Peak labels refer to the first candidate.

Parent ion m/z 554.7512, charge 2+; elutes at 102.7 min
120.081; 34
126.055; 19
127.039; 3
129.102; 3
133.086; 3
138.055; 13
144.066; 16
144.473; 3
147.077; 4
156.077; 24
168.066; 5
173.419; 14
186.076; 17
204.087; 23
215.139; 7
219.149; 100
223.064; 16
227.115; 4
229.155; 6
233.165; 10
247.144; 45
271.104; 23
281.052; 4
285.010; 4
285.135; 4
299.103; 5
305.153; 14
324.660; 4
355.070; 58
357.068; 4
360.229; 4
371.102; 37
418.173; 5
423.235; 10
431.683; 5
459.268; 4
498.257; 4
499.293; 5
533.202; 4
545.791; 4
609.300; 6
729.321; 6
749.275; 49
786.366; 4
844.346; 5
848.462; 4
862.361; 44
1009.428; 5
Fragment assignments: 120.08 -> immonium F; 215.14 -> int. IT; 219.15 -> a_2; 247.14 -> b_2; 271.10 -> y_2; 285.14 -> int. FH; 360.23 -> b_3; 418.17 -> y_3; 431.68 -> y_7++; 533.20 -> y_4; 749.28 -> y_6; 844.35 -> y_7-H2O; 862.36 -> y_7; 1009.43 -> y_8
Proposed peptides:
  VFITDDFHD, 99%
PTMs: none
Elemental formula: C51H69N11O17
Monoisotopic mass: 1107.4873 Da
Error: +0.5 ppm
Explained intensity: 48%
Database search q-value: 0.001
Taxon: Homo sapiens
Neutral mass: 1107.488 Da
Peptide ends: one end was not made by the enzyme
Stretches of unproven order: T4-D5, H8-D9

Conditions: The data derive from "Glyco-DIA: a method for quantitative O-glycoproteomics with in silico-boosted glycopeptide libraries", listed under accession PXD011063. Sample organism: Homo sapiens. Experimental condition: material: serum; depletion: top 12 abundant proteins depleted; extract: Jacalin lectin enrichment (T/Tn glycopeptides), high-pH fractionated. enzyme=trypsin. Instrument: Orbitrap Fusion (fragmentation by HCD).